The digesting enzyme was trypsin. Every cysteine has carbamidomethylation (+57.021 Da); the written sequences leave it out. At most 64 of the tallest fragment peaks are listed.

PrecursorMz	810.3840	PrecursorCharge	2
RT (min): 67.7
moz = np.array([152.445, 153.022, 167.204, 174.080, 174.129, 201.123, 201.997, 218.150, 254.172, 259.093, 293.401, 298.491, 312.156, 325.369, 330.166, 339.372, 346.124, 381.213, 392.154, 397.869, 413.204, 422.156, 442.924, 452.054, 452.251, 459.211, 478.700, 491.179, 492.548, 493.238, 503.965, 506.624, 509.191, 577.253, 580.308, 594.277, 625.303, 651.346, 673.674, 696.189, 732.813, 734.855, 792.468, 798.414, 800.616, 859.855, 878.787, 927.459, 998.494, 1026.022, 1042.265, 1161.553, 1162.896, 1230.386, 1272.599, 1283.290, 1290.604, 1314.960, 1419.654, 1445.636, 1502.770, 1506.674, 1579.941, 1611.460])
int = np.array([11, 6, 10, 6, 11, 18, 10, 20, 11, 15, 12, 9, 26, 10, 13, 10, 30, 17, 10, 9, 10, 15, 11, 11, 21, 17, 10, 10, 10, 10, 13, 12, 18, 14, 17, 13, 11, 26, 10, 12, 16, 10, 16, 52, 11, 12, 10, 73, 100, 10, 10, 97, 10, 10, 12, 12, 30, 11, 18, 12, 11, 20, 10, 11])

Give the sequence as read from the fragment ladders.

The precursor ion (m/z 810.3840, charge 2+) has a neutral mass of 1618.753 Da.

y ladder, read from the C-terminal end, beginning with water plus a proton (19.018):
y2 218.150: +199.132 = perhaps A + K (order unknown)
y3 381.213: +163.063 = Y
y4 452.251: +71.038 = A
y5 580.308: +128.057 = Q
y6 651.346: +71.038 = A
y7 798.414: +147.068 = F
y8 927.459: +129.045 = E
y9 998.494: +71.035 = A
y10 1161.553: +163.059 = Y
y11 1290.604: +129.051 = E
y12 1419.654: +129.050 = E
y13 1506.674: +87.020 = S
How far from the last y ion to MH+? 113.09 = L/I

b ions, from the N-terminus, starting at a proton (1.007):
b2 201.123: +200.116 = perhaps L/I + S, or T + V (order unknown)
b3 330.166: +129.043 = E
b4 459.211: +129.045 = E

Combined: LSEEYAEFAQAY<gap 199.132>. These steps give only the mass of each gap. Any L could be I.

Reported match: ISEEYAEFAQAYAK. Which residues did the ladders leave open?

- AK: calculated 199.132, observed 199.132
Whole peptide: calculated 1618.752 Da, measured 1618.753.

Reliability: high
Marked peaks: b2 = 201.123, y2 = 218.150, int. EE = 259.093, b3-H2O = 312.156, b3 = 330.166, int. SEE = 346.124, y3 = 381.213, int. EEY = 422.156, y4 = 452.251, b4 = 459.211, int. SEEY = 509.191, y5 = 580.308, y6 = 651.346, y7 = 798.414, y8 = 927.459, y9 = 998.494, y10 = 1161.553, y11-H2O = 1272.599, y11 = 1290.604, y12 = 1419.654, y13 = 1506.674